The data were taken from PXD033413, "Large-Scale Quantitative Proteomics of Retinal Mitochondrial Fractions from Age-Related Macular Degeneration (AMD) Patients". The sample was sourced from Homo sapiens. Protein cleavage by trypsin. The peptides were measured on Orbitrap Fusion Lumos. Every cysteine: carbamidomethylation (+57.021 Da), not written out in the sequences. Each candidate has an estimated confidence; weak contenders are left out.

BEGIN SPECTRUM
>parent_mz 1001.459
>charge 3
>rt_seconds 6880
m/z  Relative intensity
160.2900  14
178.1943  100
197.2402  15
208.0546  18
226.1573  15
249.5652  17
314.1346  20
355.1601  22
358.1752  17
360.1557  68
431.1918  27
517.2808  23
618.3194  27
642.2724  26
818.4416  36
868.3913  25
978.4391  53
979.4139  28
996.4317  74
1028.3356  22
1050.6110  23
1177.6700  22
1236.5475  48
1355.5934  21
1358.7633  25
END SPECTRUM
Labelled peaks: 517.2808 [y4], 618.3194 [y5 +T], 818.4416 [y7 +SL], 1236.5475 [y10 +EEC], 314.1346 [b3 +TPD], 642.2724 [b6 +VDN], 996.4317 [b9 +PEQ], 1355.5934 [b12 +PFD], 979.4139 [b9-NH3], 355.1601 [PEQ internal], 358.1752 [TQQ internal], 360.1557 [PFD internal], 431.1918 [PFDA internal]
Best match: TPDVDNPEQPFDALNIEECSLTQQNK, probability 90%
Mods: only the fixed ones | Bond coverage: 8 of 25 | Organism: Homo sapiens | Neutral mass: 3001.355 Da | Order taken from the database: T1-D3, V4-N6, P7-Q9, P10-D12, A13-I16, E17-C19, S20-L21, Q23-K26